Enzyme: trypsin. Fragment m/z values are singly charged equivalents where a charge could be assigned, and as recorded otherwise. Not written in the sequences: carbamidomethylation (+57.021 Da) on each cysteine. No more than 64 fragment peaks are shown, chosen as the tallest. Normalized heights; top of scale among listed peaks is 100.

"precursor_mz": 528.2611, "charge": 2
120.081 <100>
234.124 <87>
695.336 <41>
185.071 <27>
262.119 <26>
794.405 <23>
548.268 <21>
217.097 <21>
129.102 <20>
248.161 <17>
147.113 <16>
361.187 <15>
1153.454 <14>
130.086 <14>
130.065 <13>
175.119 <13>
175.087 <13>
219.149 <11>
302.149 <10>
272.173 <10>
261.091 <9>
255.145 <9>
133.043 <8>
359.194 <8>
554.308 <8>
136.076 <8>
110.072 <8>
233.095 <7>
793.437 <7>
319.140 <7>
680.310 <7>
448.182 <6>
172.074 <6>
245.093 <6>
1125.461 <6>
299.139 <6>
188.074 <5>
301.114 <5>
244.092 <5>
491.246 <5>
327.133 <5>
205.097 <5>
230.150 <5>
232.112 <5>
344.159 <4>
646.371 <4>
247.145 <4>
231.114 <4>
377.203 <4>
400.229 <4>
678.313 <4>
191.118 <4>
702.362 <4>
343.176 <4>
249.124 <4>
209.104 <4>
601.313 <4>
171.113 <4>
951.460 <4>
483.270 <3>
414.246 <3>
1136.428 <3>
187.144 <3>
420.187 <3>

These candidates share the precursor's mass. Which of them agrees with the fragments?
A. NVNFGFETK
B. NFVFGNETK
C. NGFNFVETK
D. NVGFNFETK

B - NFVFGNETK. b and y ions matched in the spectrum: 3 for A, 9 for B, 5 for C and 3 for D.

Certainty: near certain
Explained peaks: 147.113 [y1], 248.161 [y2], 377.203 [y3], 491.246 [y4], 548.268 [y5], 695.336 [y6], 794.405 [y7], 262.119 [b2], 361.187 [b3], 129.102 [y1-H2O], 130.086 [y1-NH3], 230.150 [y2-H2O], 359.194 [y3-H2O], 678.313 [y6-NH3], 245.093 [b2-NH3], 343.176 [b3-H2O], 344.159 [b3-NH3], 234.124 [a2], 172.074 [internal GN], 205.097 [internal FG], 219.149 [internal FV-CO], 244.092 [internal NE], 247.145 [internal FV], 301.114 [internal GNE], 319.140 [internal FGN], 448.182 [internal FGNE], 120.081 [F immonium]